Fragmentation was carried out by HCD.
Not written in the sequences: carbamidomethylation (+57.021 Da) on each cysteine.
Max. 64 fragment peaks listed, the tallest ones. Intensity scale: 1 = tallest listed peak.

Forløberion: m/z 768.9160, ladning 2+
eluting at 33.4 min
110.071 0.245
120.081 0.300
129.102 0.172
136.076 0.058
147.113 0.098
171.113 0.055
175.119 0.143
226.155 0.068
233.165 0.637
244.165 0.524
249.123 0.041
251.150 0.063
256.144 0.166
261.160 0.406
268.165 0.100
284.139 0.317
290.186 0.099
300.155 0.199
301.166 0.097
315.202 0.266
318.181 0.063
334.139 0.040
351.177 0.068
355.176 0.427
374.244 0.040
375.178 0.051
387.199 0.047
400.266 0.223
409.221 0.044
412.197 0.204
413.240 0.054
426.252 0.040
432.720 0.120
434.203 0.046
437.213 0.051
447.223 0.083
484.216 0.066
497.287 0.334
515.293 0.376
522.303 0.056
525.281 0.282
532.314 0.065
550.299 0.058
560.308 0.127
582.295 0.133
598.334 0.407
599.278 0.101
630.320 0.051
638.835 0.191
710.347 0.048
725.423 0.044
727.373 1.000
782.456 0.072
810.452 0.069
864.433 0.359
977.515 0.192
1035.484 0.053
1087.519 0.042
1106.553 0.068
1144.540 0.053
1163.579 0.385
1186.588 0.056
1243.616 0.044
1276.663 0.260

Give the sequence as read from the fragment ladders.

Neutral precursor mass: 1535.817 Da, from m/z 768.9160 at charge 2+.

y ladder, starting at 19.018 for water plus a proton, read from the C-terminus:
y1 147.113: +128.095 = K
y2 244.165: +97.052 = P
y3 400.266: +156.101 = R
y4 515.293: +115.027 = D
y5 630.320: +115.027 = D
y6 727.373: +97.053 = P
y7 864.433: +137.060 = H
y8 977.515: +113.082 = L/I
y9 1106.553: +129.038 = E
y10 1163.579: +57.026 = G
y11 1276.663: +113.084 = L/I
Subtracting the last y ion from MH+: 260.16 = maybe F + L/I; order not shown

Take a proton (1.007) as the start and read the b series from the N-terminus:
b2 261.160: +260.153 = maybe F + L/I; order not shown
b3 374.244: +113.084 = L/I
b 560.308: +186.064 = maybe W, or A + D, or E + G; order not shown
b 810.452: +250.144 = maybe H + L/I; order not shown

Putting the steps together: [gap 260.153]LGELHPDDRPK. This is not a full sequence. Leu and Ile weigh the same, so both are written L.

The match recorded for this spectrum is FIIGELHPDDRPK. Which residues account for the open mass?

260.153: FI, 260.152 by calculation
Its calculated mass is 1535.810 Da, and the precursor gives 1535.817.

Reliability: 99%
Fragment assignments:
110.07: imm(H)
120.08: imm(F)
129.10: y1-H2O
147.11: y1
171.11: internal IG
226.16: y2-H2O
233.17: a2
244.17: y2
251.15: internal LH
261.16: b2
300.16: internal IGE
374.24: b3
400.27: y3
413.24: internal IIGE
432.72: y7^2+
437.21: internal GELH
484.22: internal PDDR
497.29: y4-H2O
515.29: y4
532.31: a5
560.31: b5
582.30: y10^2+
630.32: y5
638.84: y11^2+
710.35: y6-NH3
727.37: y6
782.46: a7
810.45: b7
864.43: y7
977.52: y8
1106.55: y9
1163.58: y10
1276.66: y11